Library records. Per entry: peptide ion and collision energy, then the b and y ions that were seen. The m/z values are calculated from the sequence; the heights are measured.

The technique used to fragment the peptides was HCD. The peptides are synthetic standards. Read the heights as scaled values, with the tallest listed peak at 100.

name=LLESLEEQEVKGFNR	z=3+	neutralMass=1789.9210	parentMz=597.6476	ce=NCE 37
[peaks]
(175.119, 100) [y(1)]
(227.175, 58) [b(2)]
(493.252, 43) [y(4)]
(621.347, 45) [y(5)]
(718.362, 17) [y(12)++]
(720.415, 31) [y(6)]
(782.884, 13) [y(13)++]
(849.458, 22) [y(7)]
(977.516, 26) [y(8)]
END

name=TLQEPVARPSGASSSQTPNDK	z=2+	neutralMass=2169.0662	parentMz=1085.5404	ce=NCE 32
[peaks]
(147.113, 6) [y(1)]
(215.139, 9) [b(2)]
(262.140, 12) [y(2)]
(343.198, 8) [b(3)]
(376.183, 5) [y(3)]
(472.240, 10) [b(4)]
(473.235, 100) [y(4)]
(574.283, 19) [y(5)]
(702.342, 4) [y(6)]
(789.374, 5) [y(7)]
(849.426, 3) [b(17)++]
(849.924, 34) [y(17)++]
(876.406, 3) [y(8)]
(895.500, 18) [b(8)]
(914.445, 7) [y(18)++]
(963.438, 3) [y(9)]
(978.474, 12) [y(19)++]
(1012.488, 6) [b(20)++]
(1207.643, 6) [b(12)]
(1275.581, 13) [y(13)]
(1294.675, 4) [b(13)]
(1468.739, 7) [b(15)]
(1502.719, 5) [y(15)]
(1697.845, 43) [b(17)]
(1698.841, 37) [y(17)]
END

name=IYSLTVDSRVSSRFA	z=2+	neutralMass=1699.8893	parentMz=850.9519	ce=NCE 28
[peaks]
(237.123, 3) [y(2)]
(277.155, 7) [b(2)]
(364.187, 8) [b(3)]
(455.249, 100) [y(8)++]
(512.762, 3) [y(9)++]
(562.296, 3) [y(10)++]
(567.289, 6) [y(5)]
(666.357, 7) [y(6)]
(669.362, 3) [y(12)++]
(712.878, 8) [y(13)++]
(732.894, 23) [b(13)++]
(792.414, 14) [b(7)]
(794.410, 3) [y(14)++]
(822.458, 3) [y(7)]
(909.490, 22) [y(8)]
(1035.547, 3) [b(9)]
END

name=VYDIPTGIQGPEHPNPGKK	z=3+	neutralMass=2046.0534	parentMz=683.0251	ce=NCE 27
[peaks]
(147.113, 3) [y(1)]
(263.139, 10) [b(2)]
(378.166, 44) [b(3)]
(429.282, 3) [y(4)]
(491.250, 5) [b(4)]
(640.378, 3) [y(6)]
(679.862, 2) [y(13)++]
(730.386, 5) [y(14)++]
(777.437, 2) [y(7)]
(778.913, 100) [y(15)++]
(835.455, 8) [y(16)++]
(892.968, 27) [y(17)++]
(974.500, 5) [y(18)++]
(1060.553, 3) [y(10)]
END

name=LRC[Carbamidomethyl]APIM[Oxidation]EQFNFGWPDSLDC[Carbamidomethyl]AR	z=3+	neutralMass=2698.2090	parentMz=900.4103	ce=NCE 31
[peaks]
(175.119, 7) [y(1)]
(406.187, 15) [y(3)]
(429.720, 4) [b(7)++]
(430.223, 3) [b(3)]
(467.208, 22) [y(8)++]
(494.241, 4) [b(8)++]
(501.260, 14) [b(4)]
(521.214, 6) [y(4)]
(558.270, 8) [b(9)++]
(560.248, 3) [y(9)++]
(631.805, 3) [b(10)++]
(634.298, 4) [y(5)]
(688.826, 4) [b(11)++]
(711.397, 12) [b(6)]
(721.330, 22) [y(6)]
(762.360, 9) [b(12)++]
(836.357, 12) [y(7)]
(858.432, 7) [b(7)]
(933.409, 100) [y(8)]
(987.475, 5) [b(8)]
(1115.534, 6) [b(9)]
(1119.489, 10) [y(9)]
(1176.510, 21) [y(10)]
(1323.579, 7) [y(11)]
(1376.645, 5) [b(11)]
(1580.735, 6) [b(13)]
END